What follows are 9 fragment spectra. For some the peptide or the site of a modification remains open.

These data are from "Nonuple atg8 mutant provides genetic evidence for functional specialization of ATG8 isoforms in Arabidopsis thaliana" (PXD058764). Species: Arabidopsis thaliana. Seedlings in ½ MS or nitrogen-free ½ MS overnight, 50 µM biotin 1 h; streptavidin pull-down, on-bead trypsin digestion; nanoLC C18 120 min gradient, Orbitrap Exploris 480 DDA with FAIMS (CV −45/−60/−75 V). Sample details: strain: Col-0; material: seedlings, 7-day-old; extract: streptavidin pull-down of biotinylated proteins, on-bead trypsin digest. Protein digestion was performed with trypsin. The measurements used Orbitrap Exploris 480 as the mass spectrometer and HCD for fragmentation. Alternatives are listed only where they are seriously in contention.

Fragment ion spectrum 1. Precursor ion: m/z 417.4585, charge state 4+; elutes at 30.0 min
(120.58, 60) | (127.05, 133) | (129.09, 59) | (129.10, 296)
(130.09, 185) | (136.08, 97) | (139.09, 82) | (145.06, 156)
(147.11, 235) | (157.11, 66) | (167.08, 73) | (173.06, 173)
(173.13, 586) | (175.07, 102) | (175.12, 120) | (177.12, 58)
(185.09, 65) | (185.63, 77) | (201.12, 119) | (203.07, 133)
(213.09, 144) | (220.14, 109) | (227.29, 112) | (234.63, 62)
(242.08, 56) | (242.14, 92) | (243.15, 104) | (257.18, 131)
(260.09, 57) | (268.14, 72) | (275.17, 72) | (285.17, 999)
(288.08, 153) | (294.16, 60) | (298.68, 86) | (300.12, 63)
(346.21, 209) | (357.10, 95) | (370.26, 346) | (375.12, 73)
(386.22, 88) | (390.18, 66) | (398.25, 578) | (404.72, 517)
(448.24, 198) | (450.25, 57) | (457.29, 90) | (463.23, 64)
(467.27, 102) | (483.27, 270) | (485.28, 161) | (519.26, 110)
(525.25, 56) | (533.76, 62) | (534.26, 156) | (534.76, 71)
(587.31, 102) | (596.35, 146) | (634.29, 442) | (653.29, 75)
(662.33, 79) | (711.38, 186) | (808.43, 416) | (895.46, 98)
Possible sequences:
1. RQLSN[Deamidated]GDSPDIHAQK (95%)
Cleavages seen: 12 of 14
Order taken from the database: R1-Q2, G6-D7
Peak annotations: 129.10: y1-H2O, 130.09: y1-NH3, 145.06: int. N[Deamidated]G-CO, 147.11: y1, 167.08: int. SP-H2O, 173.06: int. N[Deamidated]G, 173.13: int. LS-CO, 175.07: int. SN[Deamidated]-CO, 185.09: int. SP, 201.12: int. LS, 203.07: int. SN[Deamidated], 213.09: int. PD, 234.63: b4-NH3^2+, 242.08: int. SN[Deamidated]G-H2O, 242.14: y4^2+, 243.15: b4^2+, 257.18: a2, 260.09: int. SN[Deamidated]G, 268.14: b2-NH3, 275.17: y2, 285.17: b2, 288.08: int. N[Deamidated]GD, 298.68: y5^2+, 300.12: int. DSP, 346.21: y3, 370.26: a3, 375.12: int. SN[Deamidated]GD, 398.25: b3, 404.72: y7^2+, 448.24: y8^2+, 450.25: int. IHAQ, 457.29: a4, 463.23: int. PDIH, 467.27: b4-H2O, 483.27: y4, 485.28: b4, 525.25: y10-H2O^2+, 534.26: y10^2+, 596.35: y5, 662.33: int. PDIHAQ, 711.38: y6, 808.43: y7, 895.46: y8

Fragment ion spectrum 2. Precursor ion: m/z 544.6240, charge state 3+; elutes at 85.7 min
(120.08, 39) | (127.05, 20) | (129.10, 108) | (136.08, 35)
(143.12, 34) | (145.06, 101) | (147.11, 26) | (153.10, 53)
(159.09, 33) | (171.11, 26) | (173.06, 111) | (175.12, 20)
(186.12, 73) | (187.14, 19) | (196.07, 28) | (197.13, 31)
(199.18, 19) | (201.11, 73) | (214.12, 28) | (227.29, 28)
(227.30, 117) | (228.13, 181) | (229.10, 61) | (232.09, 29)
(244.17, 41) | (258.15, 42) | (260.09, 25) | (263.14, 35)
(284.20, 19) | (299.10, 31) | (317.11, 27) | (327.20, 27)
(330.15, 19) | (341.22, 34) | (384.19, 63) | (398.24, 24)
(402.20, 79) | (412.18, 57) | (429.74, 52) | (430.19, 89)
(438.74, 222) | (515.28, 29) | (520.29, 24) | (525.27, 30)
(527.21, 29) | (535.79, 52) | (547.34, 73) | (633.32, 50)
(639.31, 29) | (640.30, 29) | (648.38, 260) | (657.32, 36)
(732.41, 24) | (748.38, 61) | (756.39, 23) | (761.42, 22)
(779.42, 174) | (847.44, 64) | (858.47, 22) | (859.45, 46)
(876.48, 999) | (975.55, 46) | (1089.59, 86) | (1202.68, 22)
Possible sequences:
1. N[Deamidated]GSGLINVPMTFRPK (99%)
Cleavages seen: 12 of 14
Order taken from the database: N1-G2, F12-R13
Peak annotations: 120.08: immonium F, 129.10: y1-H2O, 143.12: int. GL-CO, 145.06: a2, 147.11: y1, 171.11: int. GL, 173.06: b2, 186.12: int. NV-CO, 197.13: int. VP, 201.11: int. PM-CO, 214.12: int. NV, 228.13: int. IN, 229.10: int. PM, 232.09: a3, 244.17: y2, 258.15: int. SGL, 260.09: b3, 284.20: int. GLI, 299.10: b4-H2O, 317.11: b4, 327.20: int. INV, 330.15: int. PMT, 341.22: int. LIN, 398.24: int. GLIN, 402.20: a5, 412.18: b5-H2O, 429.74: y7-H2O^2+, 430.19: b5, 438.74: y7^2+, 525.27: b6-H2O, 547.34: y4, 633.32: int. PMTFR, 639.31: b7-H2O, 640.30: b7-NH3, 648.38: y5, 657.32: b7, 756.39: b8, 761.42: y6-H2O, 779.42: y6, 858.47: y7-H2O, 859.45: y7-NH3, 876.48: y7, 975.55: y8, 1089.59: y9, 1202.68: y10

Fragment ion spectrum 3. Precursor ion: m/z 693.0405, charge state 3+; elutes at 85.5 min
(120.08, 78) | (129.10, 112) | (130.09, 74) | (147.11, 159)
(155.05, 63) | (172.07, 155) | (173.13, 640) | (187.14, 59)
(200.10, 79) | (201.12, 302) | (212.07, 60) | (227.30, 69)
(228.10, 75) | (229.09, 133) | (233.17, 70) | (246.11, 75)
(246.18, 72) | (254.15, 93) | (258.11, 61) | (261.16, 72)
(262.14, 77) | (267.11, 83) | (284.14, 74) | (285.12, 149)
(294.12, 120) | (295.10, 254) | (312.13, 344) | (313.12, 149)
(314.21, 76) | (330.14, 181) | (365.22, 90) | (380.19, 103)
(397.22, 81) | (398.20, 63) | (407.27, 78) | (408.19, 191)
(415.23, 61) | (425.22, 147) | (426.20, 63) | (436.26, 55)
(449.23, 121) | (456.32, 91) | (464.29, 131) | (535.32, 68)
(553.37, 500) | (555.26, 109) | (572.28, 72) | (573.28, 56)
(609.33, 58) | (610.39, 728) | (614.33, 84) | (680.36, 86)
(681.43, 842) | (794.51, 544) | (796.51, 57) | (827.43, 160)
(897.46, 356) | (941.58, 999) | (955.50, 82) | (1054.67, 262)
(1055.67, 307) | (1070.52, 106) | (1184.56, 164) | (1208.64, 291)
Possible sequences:
1. SLIAQAADVPTLPWSGSHVK (90%)
Cleavages seen: 7 of 19
Specificity: one end was not made by the enzyme
Order taken from the database: S1-L2, A4-V9, P10-L12, P13-W14, S15-H18
Peak annotations: 129.10: y1-H2O, 130.09: y1-NH3, 147.11: y1, 173.13: a2, 201.12: b2, 246.18: y2, 314.21: b3, 449.23: y8^2+, 614.33: y6, 897.46: y8, 1208.64: y11

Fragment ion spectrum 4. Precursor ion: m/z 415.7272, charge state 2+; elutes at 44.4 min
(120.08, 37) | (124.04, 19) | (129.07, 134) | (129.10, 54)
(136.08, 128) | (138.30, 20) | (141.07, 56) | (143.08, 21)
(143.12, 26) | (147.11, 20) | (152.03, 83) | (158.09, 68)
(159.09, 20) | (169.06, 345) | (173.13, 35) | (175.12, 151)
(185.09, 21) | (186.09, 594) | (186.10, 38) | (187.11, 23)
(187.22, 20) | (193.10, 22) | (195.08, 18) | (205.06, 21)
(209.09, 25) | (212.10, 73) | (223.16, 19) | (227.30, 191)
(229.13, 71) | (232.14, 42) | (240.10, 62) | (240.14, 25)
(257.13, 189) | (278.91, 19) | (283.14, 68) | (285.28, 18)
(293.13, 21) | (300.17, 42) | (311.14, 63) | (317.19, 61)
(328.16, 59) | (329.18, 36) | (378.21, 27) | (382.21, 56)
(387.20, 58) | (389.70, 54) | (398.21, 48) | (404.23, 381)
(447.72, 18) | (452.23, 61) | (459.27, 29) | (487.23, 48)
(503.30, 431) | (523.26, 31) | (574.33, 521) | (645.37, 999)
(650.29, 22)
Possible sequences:
1. GQAAVSAAR (99%)
Cleavages seen: 6 of 8
Specificity: one end was not made by the enzyme
Order taken from the database: G1-Q2
Peak annotations: 143.08: int. AA, 158.09: a2, 169.06: b2-NH3, 175.12: y1, 186.09: b2, 187.11: int. VS, 229.13: a3, 240.10: b3-NH3, 257.13: b3, 300.17: y3-NH3, 311.14: b4-NH3, 317.19: y3, 328.16: b4, 329.18: int. AAVS, 378.21: y8-H2O^2+, 387.20: y4-NH3, 404.23: y4, 503.30: y5, 574.33: y6, 645.37: y7

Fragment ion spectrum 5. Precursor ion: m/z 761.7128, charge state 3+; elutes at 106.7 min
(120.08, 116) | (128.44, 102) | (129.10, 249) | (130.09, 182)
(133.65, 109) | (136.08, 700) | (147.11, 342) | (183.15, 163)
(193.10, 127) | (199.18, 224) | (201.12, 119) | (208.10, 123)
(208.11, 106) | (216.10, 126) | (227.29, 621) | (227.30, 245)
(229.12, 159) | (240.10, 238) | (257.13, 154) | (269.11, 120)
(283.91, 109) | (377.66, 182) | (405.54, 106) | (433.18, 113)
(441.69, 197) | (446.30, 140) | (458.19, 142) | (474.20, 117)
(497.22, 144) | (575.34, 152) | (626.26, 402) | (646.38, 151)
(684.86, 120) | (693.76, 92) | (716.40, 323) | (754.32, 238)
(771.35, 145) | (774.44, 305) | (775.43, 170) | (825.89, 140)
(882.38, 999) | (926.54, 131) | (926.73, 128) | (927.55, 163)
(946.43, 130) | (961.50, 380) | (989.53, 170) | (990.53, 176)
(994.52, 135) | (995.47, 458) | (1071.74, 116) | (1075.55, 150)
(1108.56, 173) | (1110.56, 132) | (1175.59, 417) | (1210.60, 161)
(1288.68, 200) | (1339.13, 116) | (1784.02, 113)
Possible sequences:
1. MHDLEQQIIN[Deamidated]ASQQAESLVK (80%)
2. MHDLEQQIINASQ[Deamidated]QAESLVK (10%)
3. MHDLEQQIINASQQ[Deamidated]AESLVK (5%)
From protein: Sorting nexin 2A (SNX2A, Q8L5Z7)
Organism: Arabidopsis thaliana
Peak annotations, taking the likeliest candidate: 129.10: y1-H2O, 130.09: y1-NH3, 147.11: y1, 201.12: int. SL, 216.10: int. SQ, 229.12: int. DL, 257.13: int. QQ, 269.11: b2, 377.66: b6^2+, 433.18: b7-NH3^2+, 441.69: b7^2+, 446.30: y4, 497.22: b4, 575.34: y5, 626.26: b5, 646.38: y6, 754.32: b6, 774.44: y7, 882.38: b7, 989.53: y9, 990.53: y9 iso1, 995.47: b8, 1108.56: b9, 1175.59: y11, 1288.68: y12

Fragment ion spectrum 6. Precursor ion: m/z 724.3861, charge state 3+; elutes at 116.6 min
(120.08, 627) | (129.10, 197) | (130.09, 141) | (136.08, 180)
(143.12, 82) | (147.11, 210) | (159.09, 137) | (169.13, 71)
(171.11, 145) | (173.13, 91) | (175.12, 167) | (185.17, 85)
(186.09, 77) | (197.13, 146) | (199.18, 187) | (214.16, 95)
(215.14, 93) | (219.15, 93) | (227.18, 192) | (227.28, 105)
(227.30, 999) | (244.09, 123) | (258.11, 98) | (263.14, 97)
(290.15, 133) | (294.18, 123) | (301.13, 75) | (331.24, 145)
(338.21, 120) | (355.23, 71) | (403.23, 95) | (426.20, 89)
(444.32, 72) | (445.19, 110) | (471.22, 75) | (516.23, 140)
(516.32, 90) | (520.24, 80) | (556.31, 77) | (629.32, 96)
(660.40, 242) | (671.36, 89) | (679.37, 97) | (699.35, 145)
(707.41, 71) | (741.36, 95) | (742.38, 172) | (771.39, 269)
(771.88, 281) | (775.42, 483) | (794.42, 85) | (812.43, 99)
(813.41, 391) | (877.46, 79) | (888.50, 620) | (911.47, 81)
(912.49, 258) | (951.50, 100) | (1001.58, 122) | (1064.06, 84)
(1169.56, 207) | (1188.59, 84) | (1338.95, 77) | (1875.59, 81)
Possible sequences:
1. WGGLGEVLGGNELIDSEIAIK with an M+1 precursor (99%)
Cleavages seen: 10 of 20
Order taken from the database: W1-G3, L4-V7, G9-E12, S16-E17, A19-I20
Peak annotations: 129.10: y1-H2O, 130.09: y1-NH3, 147.11: y1, 159.09: immonium W, 301.13: b3, 331.24: y3, 444.32: y4, 445.19: int. IDSE, 660.40: y6, 671.36: y13-NH3^2+, 699.35: b7, 775.42: y7, 794.42: b8-H2O, 812.43: b8, 888.50: y8, 1001.58: y9, 1169.56: b12

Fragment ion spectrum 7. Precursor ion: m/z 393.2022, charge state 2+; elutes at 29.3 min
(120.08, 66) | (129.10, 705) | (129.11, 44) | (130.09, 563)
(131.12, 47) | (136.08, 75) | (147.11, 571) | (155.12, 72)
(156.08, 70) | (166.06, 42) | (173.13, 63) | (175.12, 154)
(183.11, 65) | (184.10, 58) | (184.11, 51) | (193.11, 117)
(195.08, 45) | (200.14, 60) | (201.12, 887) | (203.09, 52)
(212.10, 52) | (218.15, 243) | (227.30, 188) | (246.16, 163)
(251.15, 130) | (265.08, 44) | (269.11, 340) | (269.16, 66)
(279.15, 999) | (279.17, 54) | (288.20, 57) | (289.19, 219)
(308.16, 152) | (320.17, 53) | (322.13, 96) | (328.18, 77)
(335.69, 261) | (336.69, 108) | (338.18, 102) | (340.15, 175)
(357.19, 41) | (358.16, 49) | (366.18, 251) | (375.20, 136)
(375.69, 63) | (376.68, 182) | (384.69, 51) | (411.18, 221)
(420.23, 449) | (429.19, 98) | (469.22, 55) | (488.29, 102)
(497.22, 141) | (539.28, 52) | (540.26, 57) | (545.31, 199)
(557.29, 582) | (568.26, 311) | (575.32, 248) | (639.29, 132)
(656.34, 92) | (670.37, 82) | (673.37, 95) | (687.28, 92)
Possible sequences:
1. N[Deamidated]LHMAAK (99%)
Cleavages seen: 6 of 6
Order taken from the database: none
Peak annotations: 129.10: y1-H2O, 130.09: y1-NH3, 147.11: y1, 200.14: y2-H2O, 201.12: a2, 203.09: int. MA, 218.15: y2, 251.15: int. LH, 269.11: int. HM, 279.15: y5^2+, 289.19: y3, 335.69: y6^2+, 338.18: a3, 340.15: int. HMA, 366.18: b3, 384.69: precursor-NH3^2+, 411.18: int. HMAA, 420.23: y4, 469.22: a4, 497.22: b4, 540.26: y5-NH3, 557.29: y5, 568.26: b5, 639.29: b6, 670.37: y6

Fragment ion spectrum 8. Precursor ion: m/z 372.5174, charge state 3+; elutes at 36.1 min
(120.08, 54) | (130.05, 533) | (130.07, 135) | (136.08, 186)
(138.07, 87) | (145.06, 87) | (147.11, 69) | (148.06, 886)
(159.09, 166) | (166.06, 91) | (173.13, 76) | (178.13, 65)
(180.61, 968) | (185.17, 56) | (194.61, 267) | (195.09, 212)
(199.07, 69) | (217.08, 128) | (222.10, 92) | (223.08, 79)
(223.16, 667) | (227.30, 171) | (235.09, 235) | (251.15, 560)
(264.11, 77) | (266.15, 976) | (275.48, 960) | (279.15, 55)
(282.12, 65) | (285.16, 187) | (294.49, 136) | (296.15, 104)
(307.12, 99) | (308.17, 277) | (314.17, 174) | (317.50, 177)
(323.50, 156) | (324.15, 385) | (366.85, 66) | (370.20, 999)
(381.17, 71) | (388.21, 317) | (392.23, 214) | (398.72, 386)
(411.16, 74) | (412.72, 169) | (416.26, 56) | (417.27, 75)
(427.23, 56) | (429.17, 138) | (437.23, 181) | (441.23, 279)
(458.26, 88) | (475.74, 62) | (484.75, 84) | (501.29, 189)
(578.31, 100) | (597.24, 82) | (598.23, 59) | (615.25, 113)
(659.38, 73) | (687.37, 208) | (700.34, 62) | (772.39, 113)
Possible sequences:
1. HIHIWHGSE (99%)
Cleavages seen: 7 of 8
Specificity: one end was not made by the enzyme
Order taken from the database: H1-I2
Peak annotations: 130.05: y1-H2O, 145.06: int. GS, 148.06: y1, 159.09: immonium W, 194.61: b3^2+, 195.09: int. HG, 217.08: y2-H2O, 223.16: a2, 235.09: y2, 251.15: b2, 264.11: int. HGS-H2O, 282.12: int. HGS, 296.15: int. WH-CO, 324.15: int. WH, 370.20: b3-H2O, 381.17: int. WHG, 388.21: b3, 411.16: y4-H2O, 412.72: b6^2+, 429.17: y4, 437.23: int. HIW, 441.23: b7^2+, 475.74: b8-H2O^2+, 484.75: b8^2+, 501.29: b4, 597.24: y5-H2O, 615.25: y5, 659.38: a5, 687.37: b5

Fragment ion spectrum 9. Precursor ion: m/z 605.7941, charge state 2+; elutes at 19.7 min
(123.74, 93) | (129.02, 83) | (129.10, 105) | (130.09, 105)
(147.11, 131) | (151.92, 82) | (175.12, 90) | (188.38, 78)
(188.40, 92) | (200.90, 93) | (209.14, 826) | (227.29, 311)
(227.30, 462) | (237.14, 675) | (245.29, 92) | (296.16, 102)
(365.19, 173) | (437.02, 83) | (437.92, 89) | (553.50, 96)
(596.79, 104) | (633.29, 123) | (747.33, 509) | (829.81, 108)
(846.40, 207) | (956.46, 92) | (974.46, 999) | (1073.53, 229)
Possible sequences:
1. HVGAVGGGGGGEEK (90%)
Cleavages seen: 6 of 13
Specificity: one end was not made by the enzyme
Order taken from the database: G3-A4, G8-E13
Peak annotations: 129.10: y1-H2O, 130.09: y1-NH3, 147.11: y1, 209.14: a2, 237.14: b2, 365.19: b4, 596.79: precursor-H2O^2+, 633.29: y7, 747.33: y9, 846.40: y10, 974.46: y12, 1073.53: y13